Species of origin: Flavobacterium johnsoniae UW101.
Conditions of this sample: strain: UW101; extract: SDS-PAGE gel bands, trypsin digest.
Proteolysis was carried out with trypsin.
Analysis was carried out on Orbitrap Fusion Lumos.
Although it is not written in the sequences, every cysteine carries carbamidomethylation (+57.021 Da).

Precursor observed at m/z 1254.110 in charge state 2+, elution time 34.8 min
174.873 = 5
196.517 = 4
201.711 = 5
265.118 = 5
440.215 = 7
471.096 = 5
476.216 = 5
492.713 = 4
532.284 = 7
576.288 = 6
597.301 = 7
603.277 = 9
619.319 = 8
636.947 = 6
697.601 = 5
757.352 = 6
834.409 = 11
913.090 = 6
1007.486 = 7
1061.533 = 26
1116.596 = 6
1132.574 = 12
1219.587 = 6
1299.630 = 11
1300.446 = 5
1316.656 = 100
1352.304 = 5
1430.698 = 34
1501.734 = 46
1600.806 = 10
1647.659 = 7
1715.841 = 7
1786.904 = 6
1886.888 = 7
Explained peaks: 532.28 (y5+); 619.32 (y6+); 834.41 (y8+); 1061.53 (y11+); 1132.57 (y12+); 1316.66 (y14+); 1430.70 (y15+); 1501.73 (y16+); 1600.81 (y17+); 1299.63 (y14-NH3+); 440.22 (b5-H2O+); 603.28 (b6-H2O+); 265.12 (int TY)
Hits:
1) DAIGTYTANVANPSAGGINTSSNVGR	high
Monoisotopic mass: 2506.2048 Da
Backbone bonds with an ion: 9 of 25
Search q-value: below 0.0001
Organism: Flavobacterium johnsoniae
Precursor neutral mass: 2506.205 Da
Order taken from the database: D1-N9, P13-S14, G16-I18, N19-T20, S22-R26